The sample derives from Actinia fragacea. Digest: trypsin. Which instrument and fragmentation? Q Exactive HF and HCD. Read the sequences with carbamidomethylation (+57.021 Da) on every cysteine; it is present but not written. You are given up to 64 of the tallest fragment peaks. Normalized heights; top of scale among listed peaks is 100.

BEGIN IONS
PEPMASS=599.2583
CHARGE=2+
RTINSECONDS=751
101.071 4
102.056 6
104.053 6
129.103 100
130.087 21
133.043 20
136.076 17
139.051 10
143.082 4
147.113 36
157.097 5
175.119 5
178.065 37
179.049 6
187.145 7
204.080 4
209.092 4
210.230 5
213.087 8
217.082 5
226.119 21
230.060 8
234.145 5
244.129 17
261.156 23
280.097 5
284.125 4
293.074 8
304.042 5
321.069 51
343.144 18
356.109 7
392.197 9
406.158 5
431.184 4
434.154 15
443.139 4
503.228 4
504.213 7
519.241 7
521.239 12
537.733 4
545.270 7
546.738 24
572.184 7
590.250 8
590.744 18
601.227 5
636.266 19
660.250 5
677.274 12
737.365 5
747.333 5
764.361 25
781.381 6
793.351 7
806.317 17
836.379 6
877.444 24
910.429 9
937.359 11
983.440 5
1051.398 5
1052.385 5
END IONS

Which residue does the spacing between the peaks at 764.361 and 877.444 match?
Between the peaks lies a gap of 113.083, matching leucine or isoleucine (L/I), for which the residue mass is 113.084.

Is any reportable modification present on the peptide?
No modifications to list.

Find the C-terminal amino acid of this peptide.
Lysine (K)

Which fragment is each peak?
102.056	E immonium
104.053	M immonium
129.103	y1-H2O
130.087	y1-NH3
133.043	a1
147.113	y1
244.129	y2-NH3
261.156	y2
293.074	a2
321.069	b2
392.197	y3
406.158	a3
434.154	b3
503.228	y4-H2O
504.213	y4-NH3
519.241	y8++
521.239	y4
590.250	precursor-H2O++
590.744	precursor-NH3++
636.266	y5
660.250	b5-NH3
677.274	b5
747.333	y6-NH3
764.361	y6
806.317	b6
877.444	y7
937.359	b7
1051.398	b8

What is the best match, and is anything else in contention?
CCIKDEMNK
Est. probability: 99%